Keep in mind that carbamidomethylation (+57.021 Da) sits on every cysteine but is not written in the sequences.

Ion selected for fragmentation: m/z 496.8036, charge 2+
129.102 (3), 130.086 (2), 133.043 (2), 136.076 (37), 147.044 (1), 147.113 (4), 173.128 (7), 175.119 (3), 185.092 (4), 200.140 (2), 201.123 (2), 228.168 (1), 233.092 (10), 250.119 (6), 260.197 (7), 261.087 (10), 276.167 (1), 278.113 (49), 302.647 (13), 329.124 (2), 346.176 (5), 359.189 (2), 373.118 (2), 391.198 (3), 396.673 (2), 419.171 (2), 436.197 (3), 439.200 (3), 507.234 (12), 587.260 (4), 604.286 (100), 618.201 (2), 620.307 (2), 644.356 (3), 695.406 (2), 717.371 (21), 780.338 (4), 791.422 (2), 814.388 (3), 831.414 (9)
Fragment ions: [(175.119, "y1"), (695.406, "y6")]
Best hit: ALLAQLHAR
Confidence in the match: 0.55
Next best: nothing close
Measured neutral mass: 991.593 Da
Likely interfering peptide: YNLPACTR [z=2] - y2 276.167, b2 278.113, b3 391.198, y3 436.197, y4 507.234, y5 604.286, y6 717.371, y7 831.414

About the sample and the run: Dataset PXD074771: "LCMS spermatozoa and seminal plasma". Source species: Equus caballus. The peptides come from proteins digested with trypsin. The fragmentation method was HCD, and the measurements were made on Q Exactive HF.